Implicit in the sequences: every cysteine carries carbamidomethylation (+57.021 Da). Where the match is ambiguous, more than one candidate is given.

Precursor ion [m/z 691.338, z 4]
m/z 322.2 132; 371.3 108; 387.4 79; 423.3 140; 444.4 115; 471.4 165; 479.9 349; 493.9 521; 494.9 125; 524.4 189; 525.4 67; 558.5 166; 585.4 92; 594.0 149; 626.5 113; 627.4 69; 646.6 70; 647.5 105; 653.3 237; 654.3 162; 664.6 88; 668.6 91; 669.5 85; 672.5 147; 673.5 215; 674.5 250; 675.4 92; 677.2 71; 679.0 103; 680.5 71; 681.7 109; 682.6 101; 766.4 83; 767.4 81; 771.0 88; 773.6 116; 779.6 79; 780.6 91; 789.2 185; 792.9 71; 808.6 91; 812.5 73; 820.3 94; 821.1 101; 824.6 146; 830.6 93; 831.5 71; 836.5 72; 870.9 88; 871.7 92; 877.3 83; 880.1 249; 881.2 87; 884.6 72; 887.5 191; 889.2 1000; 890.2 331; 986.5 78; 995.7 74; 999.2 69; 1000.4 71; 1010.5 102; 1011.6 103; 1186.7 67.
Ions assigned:
- 322.2: y2 +FR
- 423.3: y3 +T
- 524.4: y4 +T
- 653.3: y5 +E
- 766.4: y6 +L
- 1010.5: y8 +DE
- 789.2: y13(2+)
- 824.6: y14(2+) +A
- 889.2: y15(2+) +E
- 995.7: y17(2+) +NV
- 626.5: b5
- 773.6: b6 +M[Oxidation]
- 387.4: b6(2+)
- 887.5: b7 +N
- 444.4: b7(2+)
- 986.5: b8 +V
- 493.9: b8(2+)
- 558.5: b9(2+) +E
- 1186.7: b10 +A
- 594.0: b10(2+)
- 771.0: b13(2+) +PQE
- 820.3: b14(2+) +V
- 877.3: b15(2+) +I
- 999.2: b17(2+) +DE
- 880.1: y15-H2O(2+)
- 525.4: y4 13C
Proposed sequence: [Acetyl]-AHYVLM[Oxidation]NVEAPQEVIDELETTFR [toss-up] / [Acetyl]-AH[Oxidation]YVLMNVEAPQEVIDELETTFR [long shot]
Precursor neutral mass: 2761.323 Da

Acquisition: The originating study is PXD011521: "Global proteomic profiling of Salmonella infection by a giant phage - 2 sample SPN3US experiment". Proteolytic enzyme: trypsin. Mass spectrometer: LTQ Orbitrap Velos. The fragment scans are low resolution (about ±0.5 m/z).